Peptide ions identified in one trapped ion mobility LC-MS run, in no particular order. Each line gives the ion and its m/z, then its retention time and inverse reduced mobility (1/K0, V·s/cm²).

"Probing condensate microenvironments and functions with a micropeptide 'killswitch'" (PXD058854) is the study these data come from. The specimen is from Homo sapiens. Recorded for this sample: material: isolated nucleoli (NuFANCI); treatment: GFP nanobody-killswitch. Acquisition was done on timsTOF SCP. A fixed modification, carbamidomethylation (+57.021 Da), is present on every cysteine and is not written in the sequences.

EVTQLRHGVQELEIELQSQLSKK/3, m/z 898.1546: 47.1 min, 1/K0 1.112
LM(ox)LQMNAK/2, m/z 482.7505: 24.4 min, 1/K0 0.816
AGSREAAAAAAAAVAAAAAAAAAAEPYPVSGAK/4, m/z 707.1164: 55.1 min, 1/K0 0.991
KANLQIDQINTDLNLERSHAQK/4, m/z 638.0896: 32.3 min, 1/K0 0.842
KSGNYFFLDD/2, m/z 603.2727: 41.1 min, 1/K0 0.886
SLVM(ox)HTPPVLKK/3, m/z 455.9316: 19.7 min, 1/K0 0.735
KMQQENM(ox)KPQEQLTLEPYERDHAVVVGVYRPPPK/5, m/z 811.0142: 31.9 min, 1/K0 1.006
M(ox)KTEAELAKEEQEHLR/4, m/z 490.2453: 17.6 min, 1/K0 0.762
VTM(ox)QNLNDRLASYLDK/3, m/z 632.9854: 35.6 min, 1/K0 0.864
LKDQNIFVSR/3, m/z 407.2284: 23.3 min, 1/K0 0.744
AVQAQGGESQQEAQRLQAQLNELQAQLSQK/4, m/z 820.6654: 47.6 min, 1/K0 1.006
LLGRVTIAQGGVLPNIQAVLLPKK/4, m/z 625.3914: 52.5 min, 1/K0 0.936
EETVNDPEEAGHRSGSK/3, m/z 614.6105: 11.2 min, 1/K0 0.813
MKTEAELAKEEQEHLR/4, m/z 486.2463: 20.0 min, 1/K0 0.753
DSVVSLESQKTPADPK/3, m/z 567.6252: 23.0 min, 1/K0 0.850
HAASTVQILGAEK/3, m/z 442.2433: 22.7 min, 1/K0 0.747
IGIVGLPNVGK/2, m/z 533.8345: 40.2 min, 1/K0 0.831